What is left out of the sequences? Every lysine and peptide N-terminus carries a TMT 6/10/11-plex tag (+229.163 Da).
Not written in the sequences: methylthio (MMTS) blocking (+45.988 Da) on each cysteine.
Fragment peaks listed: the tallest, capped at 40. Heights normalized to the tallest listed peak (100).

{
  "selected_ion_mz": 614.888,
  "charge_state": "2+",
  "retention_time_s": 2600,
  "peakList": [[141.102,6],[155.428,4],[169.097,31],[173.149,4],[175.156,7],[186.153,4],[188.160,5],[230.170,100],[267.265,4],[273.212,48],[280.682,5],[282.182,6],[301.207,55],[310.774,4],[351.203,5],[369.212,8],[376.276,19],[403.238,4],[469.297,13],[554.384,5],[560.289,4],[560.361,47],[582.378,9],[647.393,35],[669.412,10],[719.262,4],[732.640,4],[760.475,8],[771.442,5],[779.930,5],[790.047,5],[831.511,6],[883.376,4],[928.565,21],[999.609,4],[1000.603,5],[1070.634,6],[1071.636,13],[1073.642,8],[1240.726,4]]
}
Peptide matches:
- APAISPSK (0.99)
Modifications: only the fixed ones; Theoretical neutral mass: 1227.7593 Da; Intensity explained: 78%; Cleavages seen: 6 of 7; Precursor neutral mass: 1227.761 Da; Order taken from the database: P6-S7
Fragment annotation: 376.276 y1+, 560.361 y3+, 647.393 y4+, 760.475 y5+, 831.511 y6+, 928.565 y7+, 301.207 b1+, 469.297 b3+, 582.378 b4+, 669.412 b5+, 273.212 a1+, 554.384 a4+, 141.102 PA-CO internal, 169.097 PA internal, 282.182 PAI internal, 369.212 PAIS internal, 230.170 cleaved tag

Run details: Species: Oryctolagus cuniculus. The sample: strain: New Zealand White; material: left ventricular myocardium; tmt channels: daunorubicin-treated and saline control, 3 animals each. Digestion protease: trypsin. Peptides were fragmented with HCD and the spectra were recorded on Q Exactive.